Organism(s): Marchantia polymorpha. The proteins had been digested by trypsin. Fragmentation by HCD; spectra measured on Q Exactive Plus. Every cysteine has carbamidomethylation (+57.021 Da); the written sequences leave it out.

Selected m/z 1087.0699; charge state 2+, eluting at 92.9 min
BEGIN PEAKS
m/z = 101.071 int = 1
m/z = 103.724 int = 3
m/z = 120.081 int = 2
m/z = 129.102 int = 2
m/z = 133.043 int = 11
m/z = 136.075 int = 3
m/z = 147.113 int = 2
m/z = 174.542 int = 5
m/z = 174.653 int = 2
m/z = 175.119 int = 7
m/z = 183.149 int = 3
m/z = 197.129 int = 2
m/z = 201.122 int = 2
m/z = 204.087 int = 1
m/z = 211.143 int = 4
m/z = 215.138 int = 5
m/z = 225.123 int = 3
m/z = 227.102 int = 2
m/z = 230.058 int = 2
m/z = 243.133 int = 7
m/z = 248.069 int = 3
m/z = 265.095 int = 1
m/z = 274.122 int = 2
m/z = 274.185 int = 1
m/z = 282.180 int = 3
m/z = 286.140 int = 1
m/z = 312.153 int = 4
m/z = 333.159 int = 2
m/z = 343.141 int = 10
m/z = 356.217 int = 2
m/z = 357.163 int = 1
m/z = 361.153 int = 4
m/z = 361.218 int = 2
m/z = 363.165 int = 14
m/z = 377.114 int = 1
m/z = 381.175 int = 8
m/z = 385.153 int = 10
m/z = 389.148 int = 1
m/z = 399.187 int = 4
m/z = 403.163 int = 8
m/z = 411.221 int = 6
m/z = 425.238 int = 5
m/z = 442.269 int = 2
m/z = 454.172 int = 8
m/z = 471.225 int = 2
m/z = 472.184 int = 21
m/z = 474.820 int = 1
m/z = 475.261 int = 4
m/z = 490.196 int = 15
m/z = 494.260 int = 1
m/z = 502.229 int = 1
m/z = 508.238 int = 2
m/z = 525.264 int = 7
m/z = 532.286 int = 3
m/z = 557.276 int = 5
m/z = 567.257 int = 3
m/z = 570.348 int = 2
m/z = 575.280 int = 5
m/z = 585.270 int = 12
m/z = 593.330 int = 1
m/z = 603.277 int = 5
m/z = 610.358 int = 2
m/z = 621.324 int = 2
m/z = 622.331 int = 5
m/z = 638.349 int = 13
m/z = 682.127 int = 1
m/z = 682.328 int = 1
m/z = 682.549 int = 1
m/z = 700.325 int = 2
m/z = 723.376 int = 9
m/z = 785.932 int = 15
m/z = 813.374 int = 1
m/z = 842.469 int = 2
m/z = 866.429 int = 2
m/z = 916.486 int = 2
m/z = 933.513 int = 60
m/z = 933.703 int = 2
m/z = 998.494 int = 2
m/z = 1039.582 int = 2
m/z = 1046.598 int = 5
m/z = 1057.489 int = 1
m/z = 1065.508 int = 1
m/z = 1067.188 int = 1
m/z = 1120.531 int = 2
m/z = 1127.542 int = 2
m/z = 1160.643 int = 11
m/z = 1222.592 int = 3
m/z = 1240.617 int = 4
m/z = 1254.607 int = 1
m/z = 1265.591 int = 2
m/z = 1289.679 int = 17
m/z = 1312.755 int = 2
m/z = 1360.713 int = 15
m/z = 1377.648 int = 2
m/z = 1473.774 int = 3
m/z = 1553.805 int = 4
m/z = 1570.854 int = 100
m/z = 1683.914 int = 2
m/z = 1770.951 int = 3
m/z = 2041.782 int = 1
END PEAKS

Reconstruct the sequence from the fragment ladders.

The precursor at m/z 1087.0699 with charge 2+ has a neutral mass of 2172.125 Da.

y series, read from the C-terminus, beginning at water plus a proton (19.018):
y1 175.119: +156.101 = R
y2 274.185: +99.066 = V
y3 361.218: +87.033 = S
y4 475.261: +114.043 = N
y5 622.331: +147.070 = F
y6 723.376: +101.045 = T
y8 933.513: +210.137 = maybe L/I + P; order not shown
y9 1046.598: +113.085 = L/I
y10 1160.643: +114.045 = N
y11 1289.679: +129.036 = E
y12 1360.713: +71.034 = A
y14 1570.854: +210.141 = maybe L/I + P; order not shown
y16 1770.951: +200.097 = maybe A + E, or L/I + S, or T + V; order not shown
Intact peptide (MH+) less the final y ion: 402.18 = a gap (residues unknown)

Here is the b series, read from the N-terminus and starting from a proton (1.007):
b2 243.133: +242.126 = maybe E + L/I, or K + N; order not shown
b3 403.163: +160.030 = C(+57.02)
b4 490.196: +87.033 = S
b5 603.277: +113.081 = L/I
b6 700.325: +97.048 = P
b(n) 1127.542: +427.217 = a gap (residues unknown)
b(n) 1240.617: +113.075 = L/I

Across the two ladders, b 700.325 to the complement of y 1360.713: 113.10 = L/I

What the steps support is {242.126}CSLPLAENL{210.137}TFNSVR; they leave the rest open. L stands for leucine or isoleucine, which have the same mass.

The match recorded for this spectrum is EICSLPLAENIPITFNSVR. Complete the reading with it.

Gap 242.126 -> EI (242.127)
Gap 210.137 -> PI (210.137)
The whole peptide comes to 2172.125 Da, against 2172.125 measured.

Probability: 99%
Fragment matches:
  1570.854 y14
  933.513 y8
  472.184 b4-18
  1289.679 y11
  490.196 b4
  785.932 y14^2+
  1360.713 y12
  363.165 int(TFN)
  638.349 int(PLAENI)
  585.270 b5-18
  133.043 imm. C(cam)
  1160.643 y10
  343.141 int(ICS-18)
  385.153 b3-18
  723.376 y6
  403.163 b3
  243.133 b2
  525.264 int(PLAEN)
  175.119 y1
  411.221 int(PLAE)
  575.280 a5
  1046.598 y9
  622.331 y5
  215.138 a2
  603.277 b5
  361.153 int(ICS)
  1553.805 y14-17
  211.143 int(LP)
  475.261 y4
  1240.617 b11
  1770.951 y16
  183.149 int(LP-28)
  225.123 b2-18
  282.180 int(PLA)
  248.069 int(CS)
  1222.592 b11-18
  120.081 imm. F
  274.122 int(IC)
  700.325 b6
  230.058 int(CS-18)
  842.469 y15^2+
  1683.914 y15
  201.122 int(SL)
  916.486 y8-17
  1127.542 b10
  361.218 y3
  866.429 b8-18
  682.328 b6-18
  274.185 y2